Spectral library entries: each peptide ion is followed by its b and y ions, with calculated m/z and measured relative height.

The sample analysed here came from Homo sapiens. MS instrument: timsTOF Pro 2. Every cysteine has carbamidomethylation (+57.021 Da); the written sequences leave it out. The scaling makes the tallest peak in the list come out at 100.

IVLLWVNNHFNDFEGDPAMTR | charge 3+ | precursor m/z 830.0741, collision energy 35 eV
```text
439.328(100) (b(4))
932.408(84) (y(16) 2+)
1005.989(77) (b(17) 2+)
1025.447(70) (y(17) 2+)
1138.483(68) (y(10))
575.297(54) (y(5))
747.345(51) (y(7))
1081.989(46) (y(18) 2+)
876.388(35) (y(8))
1138.531(31) (y(19) 2+)
1157.552(31) (b(20) 2+)
882.873(29) (y(15) 2+)
1023.456(16) (y(9))
```

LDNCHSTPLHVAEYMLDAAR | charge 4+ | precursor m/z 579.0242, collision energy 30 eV
```text
317.193(100) (y(3))
588.267(82) (b(10) 2+)
545.304(76) (y(5))
673.320(71) (b(12) 2+)
819.372(59) (b(14) 2+)
432.220(59) (y(4))
676.345(59) (y(6))
640.251(53) (b(5))
637.801(51) (b(11) 2+)
1039.488(43) (y(9))
1138.556(39) (y(10))
638.311(36) (y(11) 2+)
503.192(35) (b(4))
839.408(35) (y(7))
925.383(30) (b(8))
737.841(19) (b(13) 2+)
828.331(14) (b(7))
```

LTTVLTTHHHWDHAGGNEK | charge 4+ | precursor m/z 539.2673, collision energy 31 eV
```text
813.861(100) (y(14) 2+)
504.241(88) (y(5))
575.755(73) (y(10) 2+)
644.284(73) (y(11) 2+)
827.364(62) (y(8))
507.225(62) (y(9) 2+)
1150.502(56) (y(10))
575.278(52) (y(6))
712.814(51) (y(12) 2+)
276.155(50) (y(2))
712.337(47) (y(7))
919.938(45) (y(16) 2+)
870.404(42) (y(15) 2+)
447.220(31) (y(4))
970.462(24) (y(17) 2+)
1013.444(22) (y(9))
1287.561(22) (y(11))
763.338(15) (y(13) 2+)
```

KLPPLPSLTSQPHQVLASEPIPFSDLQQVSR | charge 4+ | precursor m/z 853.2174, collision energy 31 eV
```text
588.804(100) (y(10) 2+)
1117.631(63) (b(21) 2+)
762.930(38) (b(14) 2+)
466.743(28) (y(8) 2+)
617.337(26) (y(5))
948.041(24) (b(18) 2+)
489.278(23) (y(4))
869.007(23) (b(16) 2+)
730.421(20) (y(6))
1012.562(19) (b(19) 2+)
932.480(18) (y(8))
693.872(15) (y(12) 2+)
1079.548(14) (y(9))
845.448(13) (y(7))
1176.601(12) (y(10))
```

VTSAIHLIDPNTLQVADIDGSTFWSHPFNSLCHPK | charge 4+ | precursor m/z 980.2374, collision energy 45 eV
```text
631.841(100) (b(12) 2+)
541.255(75) (y(4))
835.504(72) (b(8))
1158.529(56) (y(20) 2+)
1099.535(47) (y(9))
951.441(47) (y(16) 2+)
1123.010(44) (y(19) 2+)
609.336(43) (b(6))
950.531(43) (b(9))
755.356(42) (y(12) 2+)
801.946(38) (b(15) 2+)
1008.955(37) (y(17) 2+)
752.412(35) (b(14) 2+)
1065.497(33) (y(18) 2+)
359.193(30) (b(4))
662.317(29) (y(11) 2+)
618.801(28) (y(10) 2+)
688.383(25) (b(13) 2+)
654.339(25) (y(5))
428.211(24) (y(7) 2+)
1002.483(24) (y(8))
722.420(22) (b(7))
381.224(22) (y(3))
581.317(20) (b(11) 2+)
1379.158(19) (y(24) 2+)
741.371(19) (y(6))
951.520(18) (b(18) 2+)
855.414(18) (y(7))
922.930(16) (y(15) 2+)
1272.092(16) (y(22) 2+)
1375.758(16) (b(13))
894.978(16) (b(17) 2+)
1236.594(16) (y(10))
1161.626(15) (b(11))
1208.063(15) (y(21) 2+)
472.277(15) (b(5))
1503.817(14) (b(14))
1509.706(13) (y(12))
1328.634(12) (y(23) 2+)
837.465(11) (b(16) 2+)
1262.674(11) (b(12))
879.414(11) (y(14) 2+)
1323.626(8) (y(11))
1047.583(6) (b(10))
1009.034(2) (b(19) 2+)
```

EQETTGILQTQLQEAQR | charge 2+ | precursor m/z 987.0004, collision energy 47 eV
```text
503.257(100) (y(4))
631.316(94) (y(5))
872.458(81) (y(7))
1101.542(71) (b(10))
387.151(69) (b(3))
759.352(61) (b(7))
1214.649(58) (y(10))
589.246(54) (b(5))
1101.565(41) (y(9))
646.268(39) (b(6))
973.506(36) (y(8))
744.400(17) (y(6))
872.436(15) (b(8))
1384.754(7) (y(12))
```

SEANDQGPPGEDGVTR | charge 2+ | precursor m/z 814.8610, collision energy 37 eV
```text
645.247(100) (b(6))
276.167(96) (y(2))
1112.533(86) (y(11))
927.453(84) (y(9))
517.189(75) (b(5))
984.474(75) (y(10))
1227.560(72) (y(12))
733.348(60) (y(7))
702.269(56) (b(7))
830.400(41) (y(8))
```

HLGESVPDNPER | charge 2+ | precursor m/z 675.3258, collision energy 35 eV
```text
515.257(100) (y(4))
437.214(73) (b(4))
623.315(72) (b(6))
1042.480(57) (y(9))
1099.501(56) (y(10))
835.394(52) (b(8))
949.437(49) (b(9))
727.337(35) (y(6))
1212.585(27) (y(11))
```

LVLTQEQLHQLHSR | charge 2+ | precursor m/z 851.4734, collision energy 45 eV
```text
777.411(100) (y(6))
399.210(64) (y(3))
1018.554(64) (y(8))
890.495(51) (y(7))
640.353(51) (y(5))
812.451(45) (b(7))
326.244(32) (b(3))
427.292(30) (b(4))
512.294(30) (y(4))
555.350(25) (b(5))
1147.597(22) (y(9))
1275.655(21) (y(10))
1489.787(20) (y(12))
1062.594(9) (b(9))
1376.703(8) (y(11))
```

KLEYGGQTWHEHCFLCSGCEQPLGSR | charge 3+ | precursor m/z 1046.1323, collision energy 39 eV
```text
776.394(100) (b(7))
1363.609(86) (y(12))
1067.467(71) (b(17) 2+)
1302.052(59) (y(22) 2+)
534.292(48) (b(4))
657.368(48) (y(6))
904.387(46) (y(15) 2+)
1003.463(39) (y(9))
733.844(35) (b(12) 2+)
946.441(34) (y(8))
1250.525(29) (y(11))
```

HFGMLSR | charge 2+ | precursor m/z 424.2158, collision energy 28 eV
```text
506.276(100) (y(4))
710.365(94) (y(6))
285.135(82) (b(2))
342.156(72) (b(3))
262.151(61) (y(2))
563.297(56) (y(5))
375.235(47) (y(3))
```

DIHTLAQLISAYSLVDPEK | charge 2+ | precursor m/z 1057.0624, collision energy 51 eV
```text
488.235(100) (y(4))
892.489(97) (b(8))
467.225(75) (b(4))
580.309(74) (b(5))
1526.821(63) (b(14))
366.177(61) (b(3))
787.420(61) (y(7))
1108.552(59) (y(10))
651.346(59) (b(6))
1221.636(55) (y(11))
779.405(50) (b(7))
373.208(47) (y(3))
1334.720(46) (y(12))
950.483(43) (y(8))
1163.642(39) (b(11))
1021.520(26) (y(9))
587.304(17) (y(5))
1005.573(8) (b(9))
```

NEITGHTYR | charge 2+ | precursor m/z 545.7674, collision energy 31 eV
```text
633.310(100) (y(5))
734.358(88) (y(6))
753.353(78) (b(7))
847.442(70) (y(7))
576.289(69) (y(4))
357.177(61) (b(3))
439.230(60) (y(3))
976.485(22) (y(8))
```

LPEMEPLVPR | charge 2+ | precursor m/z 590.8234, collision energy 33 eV
```text
581.377(100) (y(5))
600.270(85) (b(5))
841.460(77) (y(7))
970.503(68) (y(8))
710.420(56) (y(6))
272.172(50) (y(2))
340.187(41) (b(3))
697.323(35) (b(6))
1067.555(33) (y(9))
471.227(30) (b(4))
909.475(26) (b(8))
371.240(24) (y(3))
810.407(19) (b(7))
484.324(18) (y(4))
```